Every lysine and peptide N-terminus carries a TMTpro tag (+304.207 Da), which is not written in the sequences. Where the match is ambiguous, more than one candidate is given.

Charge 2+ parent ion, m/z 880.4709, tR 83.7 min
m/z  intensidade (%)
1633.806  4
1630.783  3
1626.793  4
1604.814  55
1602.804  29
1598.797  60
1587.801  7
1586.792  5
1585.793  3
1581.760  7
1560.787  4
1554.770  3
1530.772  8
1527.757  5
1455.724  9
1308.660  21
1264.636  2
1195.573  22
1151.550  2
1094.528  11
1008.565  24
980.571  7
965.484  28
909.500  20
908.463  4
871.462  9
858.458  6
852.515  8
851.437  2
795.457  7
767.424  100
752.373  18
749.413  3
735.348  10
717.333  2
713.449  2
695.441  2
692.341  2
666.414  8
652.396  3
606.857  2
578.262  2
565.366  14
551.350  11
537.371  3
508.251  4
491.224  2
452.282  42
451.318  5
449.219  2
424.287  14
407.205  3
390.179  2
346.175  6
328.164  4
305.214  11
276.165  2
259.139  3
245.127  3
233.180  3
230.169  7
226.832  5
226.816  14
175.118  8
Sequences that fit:
  FLTEGGVPFTMTR (99%)
Monoisotopic mass: 1758.9299 Da
Share of listed intensity explained: 45%
Cleavages seen: 11 of 12
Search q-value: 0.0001
Measured neutral mass: 1758.927 Da
Stretches of unproven order: P8-F9
Marked peaks: b1 452.282; y9 965.484; b7 1008.565; y11 1195.573; y12 1308.660; b6 909.500; y6 752.373; a1 424.287; b2 565.366; cleaved tag 305.214; y10 1094.528; y6-NH3 735.348; p-H2O^2 871.462; b3 666.414; y1 175.118; a7 980.571; b4 795.457; int(PFT) 346.175; int(PFT-H2O) 328.164; y8 908.463; y4 508.251; a2 537.371; int(PF) 245.127; y3 407.205; y2-NH3 259.139; y7 851.437; int(PFTMT) 578.262; y4-NH3 491.224; y3-NH3 390.179; y2 276.165

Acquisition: The digest was prepared with trypsin. These spectra were measured on Orbitrap Fusion Lumos.